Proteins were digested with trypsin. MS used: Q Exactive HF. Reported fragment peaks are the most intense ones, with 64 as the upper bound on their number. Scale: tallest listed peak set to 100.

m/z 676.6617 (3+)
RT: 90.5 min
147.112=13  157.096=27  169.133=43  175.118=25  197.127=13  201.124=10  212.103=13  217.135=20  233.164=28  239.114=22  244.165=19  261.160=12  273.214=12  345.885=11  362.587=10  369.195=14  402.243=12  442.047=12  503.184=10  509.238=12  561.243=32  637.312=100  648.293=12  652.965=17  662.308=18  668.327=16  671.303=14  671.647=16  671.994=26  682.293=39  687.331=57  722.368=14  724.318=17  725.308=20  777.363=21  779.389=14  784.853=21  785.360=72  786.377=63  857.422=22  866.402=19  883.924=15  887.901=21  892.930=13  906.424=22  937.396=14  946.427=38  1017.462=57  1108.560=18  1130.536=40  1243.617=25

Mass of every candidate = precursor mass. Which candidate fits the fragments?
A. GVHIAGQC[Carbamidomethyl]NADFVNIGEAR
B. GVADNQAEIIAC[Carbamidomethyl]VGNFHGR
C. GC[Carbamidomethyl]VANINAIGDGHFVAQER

Option B: GVADNQAEIIAC[Carbamidomethyl]VGNFHGR.

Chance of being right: 99%
What each peak is: 786.377 y14^2, 1017.462 y9, 687.331 y6, 1130.536 y10, 946.427 y8, 157.096 b2, 175.118 y1, 1243.617 y11, 369.195 y3, 722.368 y13^2, 509.238 y9^2